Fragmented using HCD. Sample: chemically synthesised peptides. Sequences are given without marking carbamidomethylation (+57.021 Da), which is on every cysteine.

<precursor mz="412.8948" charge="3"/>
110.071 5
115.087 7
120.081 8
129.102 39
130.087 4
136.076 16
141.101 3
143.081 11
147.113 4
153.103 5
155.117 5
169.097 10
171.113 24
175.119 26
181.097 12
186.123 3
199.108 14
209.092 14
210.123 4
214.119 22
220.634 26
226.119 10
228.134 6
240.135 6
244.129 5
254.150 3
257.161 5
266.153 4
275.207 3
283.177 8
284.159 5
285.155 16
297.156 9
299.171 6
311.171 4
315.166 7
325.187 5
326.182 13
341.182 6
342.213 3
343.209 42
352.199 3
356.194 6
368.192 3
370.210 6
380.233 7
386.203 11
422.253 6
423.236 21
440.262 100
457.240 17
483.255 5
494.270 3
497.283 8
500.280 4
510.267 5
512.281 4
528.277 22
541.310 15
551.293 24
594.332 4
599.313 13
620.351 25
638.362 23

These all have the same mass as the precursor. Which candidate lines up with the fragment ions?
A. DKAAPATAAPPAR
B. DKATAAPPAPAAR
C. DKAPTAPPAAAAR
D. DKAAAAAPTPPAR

It's D: DKAAAAAPTPPAR. For the b and y ions, the match counts are 9 for A, 4 for B, 5 for C and 12 for D.

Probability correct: 99%
Fragment annotation: 115.087 int. AA-CO | 141.101 int. AP-CO | 143.081 int. AA | 169.097 int. AP | 171.113 int. PT-CO | 175.119 y1 | 181.097 int. PT-H2O | 199.108 int. PT | 214.119 int. AAA | 220.634 y4(2+) | 226.119 b2-H2O | 240.135 int. AAP | 244.129 b2 | 285.155 int. AAAA | 297.156 b3-H2O | 311.171 y6-NH3(2+) | 315.166 b3 | 326.182 y3-NH3 | 341.182 int. AAPT | 342.213 int. KAAA | 343.209 y3 | 368.192 b4-H2O | 386.203 b4 | 422.253 y4-H2O | 423.236 y4-NH3 | 440.262 y4 | 457.240 b5 | 500.280 a6 | 510.267 b6-H2O | 528.277 b6 | 541.310 y5 | 599.313 b7 | 620.351 y6-H2O | 638.362 y6